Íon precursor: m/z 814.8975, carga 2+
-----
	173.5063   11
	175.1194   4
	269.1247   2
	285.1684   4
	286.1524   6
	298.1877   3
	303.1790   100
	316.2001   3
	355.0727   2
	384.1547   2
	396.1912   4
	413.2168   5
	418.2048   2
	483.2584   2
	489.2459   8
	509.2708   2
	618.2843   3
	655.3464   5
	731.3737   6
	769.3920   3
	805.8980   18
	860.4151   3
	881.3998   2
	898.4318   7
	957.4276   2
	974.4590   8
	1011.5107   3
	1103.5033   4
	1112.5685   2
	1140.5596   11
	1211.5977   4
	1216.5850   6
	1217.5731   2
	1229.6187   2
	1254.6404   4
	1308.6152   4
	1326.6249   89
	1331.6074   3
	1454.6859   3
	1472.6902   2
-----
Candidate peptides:
- (fo)-IRDLENELEADQR | high, 85%
Molecular formula: C66H109N21O27; Monoisotopic mass: 1627.7802 Da; Precursor error: +0.2 ppm; Bonds covered: 11 of 12; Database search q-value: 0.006; Observed mass: 1627.780 Da; Order not fixed by the main ion series: I1-R2
Peaks accounted for: y1 175.1194 | y2 303.1790 | y3 418.2048 | y4 489.2459 | y5 618.2843 | y6 731.3737 | y7 860.4151 | y8 974.4590 | y9 1103.5033 | y10 1216.5850 | y11 1331.6074 | b2 298.1877 | b3 413.2168 | b5 655.3464 | b6 769.3920 | b7 898.4318 | b8 1011.5107 | b9 1140.5596 | b10 1211.5977 | b11 1326.6249 | b12 1454.6859 | y2-H2O 285.1684 | y2-NH3 286.1524 | y8-NH3 957.4276 | b3-NH3 396.1912 | b4-NH3 509.2708 | b7-NH3 881.3998 | b11-H2O 1308.6152 | a9 1112.5685 | precursor-H2O++ 805.8980

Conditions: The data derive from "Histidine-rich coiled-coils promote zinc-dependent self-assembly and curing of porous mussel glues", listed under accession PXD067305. In terms of species, the sample is from Mytilus edulis. Digestion was done with trypsin. Instrument = Orbitrap Fusion.